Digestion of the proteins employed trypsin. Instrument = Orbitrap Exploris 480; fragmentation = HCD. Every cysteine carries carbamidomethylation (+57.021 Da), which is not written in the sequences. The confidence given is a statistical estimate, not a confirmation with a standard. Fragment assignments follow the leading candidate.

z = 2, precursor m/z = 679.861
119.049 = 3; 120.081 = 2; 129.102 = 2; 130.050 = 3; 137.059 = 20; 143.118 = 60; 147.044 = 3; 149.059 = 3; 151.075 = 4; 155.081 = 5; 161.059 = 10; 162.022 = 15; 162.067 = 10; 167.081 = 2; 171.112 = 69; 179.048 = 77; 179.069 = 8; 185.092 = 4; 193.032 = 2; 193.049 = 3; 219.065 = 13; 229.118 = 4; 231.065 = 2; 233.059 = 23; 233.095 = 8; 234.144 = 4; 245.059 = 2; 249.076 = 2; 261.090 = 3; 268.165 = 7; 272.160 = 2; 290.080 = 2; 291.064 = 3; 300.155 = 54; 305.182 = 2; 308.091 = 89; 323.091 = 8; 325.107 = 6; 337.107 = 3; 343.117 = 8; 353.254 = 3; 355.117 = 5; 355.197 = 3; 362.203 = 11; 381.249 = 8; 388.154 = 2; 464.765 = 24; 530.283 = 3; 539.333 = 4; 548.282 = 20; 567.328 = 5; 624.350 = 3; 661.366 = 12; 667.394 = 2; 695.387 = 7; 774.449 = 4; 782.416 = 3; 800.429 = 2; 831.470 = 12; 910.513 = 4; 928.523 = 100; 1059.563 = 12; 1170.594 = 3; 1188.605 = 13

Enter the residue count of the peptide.
13 amino acid residues.

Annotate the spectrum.
y2 = 234.14 | y3 = 305.18 | y4 = 362.20 | y5 = 548.28 | y6 = 661.37 | y7 = 774.45 | y8 = 831.47 | y9 = 928.52 | y9++ = 464.77 | y10 = 1059.56 | y10++ = 530.28 | y11 = 1188.61 | b2 = 171.11 | b3 = 300.16 | y1-H2O = 129.10 | y9-H2O = 910.51 | y11-H2O = 1170.59 | a2 = 143.12 | a3 = 272.16 | internal-PG = 155.08 | internal-VE = 229.12 | internal-EM-CO = 233.10 | internal-EM = 261.09 | internal-PGL = 268.17 | internal-PGLL = 381.25 | internal-PGLLW = 567.33 | internal-PGLLWG = 624.35

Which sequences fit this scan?
AVEMPGLLWGASK
Posterior probability: 0.99

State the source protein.
Translation elongation factor EF1B beta/delta subunit guanine nucleotide exchange domain-containing protein (HID58_004670, A0ABQ8E6G5, Brassica napus), residues 588 to 600; it is shared, with other genes numbering 5.

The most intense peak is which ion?
At m/z 928.523 the ion is y9, which denotes the last 9 residues (PGLLWGASK), charge 1+.

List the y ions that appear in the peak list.
y2, y3, y4, y5, y6, y7, y8, y9, y10 and y11.